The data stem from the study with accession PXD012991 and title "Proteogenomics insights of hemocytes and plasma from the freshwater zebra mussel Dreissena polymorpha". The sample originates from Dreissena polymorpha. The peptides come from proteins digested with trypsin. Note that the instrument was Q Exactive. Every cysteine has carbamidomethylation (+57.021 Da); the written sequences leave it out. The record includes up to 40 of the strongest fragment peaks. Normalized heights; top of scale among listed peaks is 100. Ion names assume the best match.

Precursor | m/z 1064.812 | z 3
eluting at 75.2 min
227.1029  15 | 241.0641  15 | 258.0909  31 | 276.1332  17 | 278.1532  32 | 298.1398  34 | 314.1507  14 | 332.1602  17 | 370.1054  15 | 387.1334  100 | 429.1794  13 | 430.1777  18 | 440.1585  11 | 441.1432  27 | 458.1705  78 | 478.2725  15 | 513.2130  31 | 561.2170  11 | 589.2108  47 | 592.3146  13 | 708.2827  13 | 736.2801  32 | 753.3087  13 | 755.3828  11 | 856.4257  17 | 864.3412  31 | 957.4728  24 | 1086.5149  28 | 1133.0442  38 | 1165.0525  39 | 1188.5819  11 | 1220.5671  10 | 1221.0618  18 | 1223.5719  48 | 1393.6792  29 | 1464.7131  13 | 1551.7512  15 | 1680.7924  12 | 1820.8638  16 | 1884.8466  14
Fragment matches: 278.1532 is y2; 478.2725 is y4; 592.3146 is y5; 755.3828 is y6; 856.4257 is y7; 957.4728 is y8; 1086.5149 is y9; 1223.5719 is y10; 1393.6792 is y12; 1464.7131 is y13; 1551.7512 is y14; 1680.7924 is y15; 1884.8466 is y17; 1165.0525 is y21^2; 258.0909 is b2; 387.1334 is b3; 458.1705 is b4; 589.2108 is b5; 736.2801 is b6; 864.3412 is b7; 1133.0442 is y21-64^2; 1220.5671 is y22-17^2; 440.1585 is b4-18; 430.1777 is a4; 561.2170 is a5; 708.2827 is a6; 227.1029 is int. PE; 276.1332 is int. FQ; 298.1398 is int. PEA; 314.1507 is int. PSF-18; 332.1602 is int. PSF; 429.1794 is int. PEAM; 1221.0618 is y22-17^2 isotope
First choice: CPEAMFQPSFLGM[+15.9949]ESAGIHETTYNSIMK, probability 99%
Molecular formula: C138H210N34O45S4
Explained intensity: 87%
Cleavages seen: 19 of 27
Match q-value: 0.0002
Residues the ladder does not order: C1-P2, P8-L11, G12-M13, G17-I18, S25-I26, M27-K28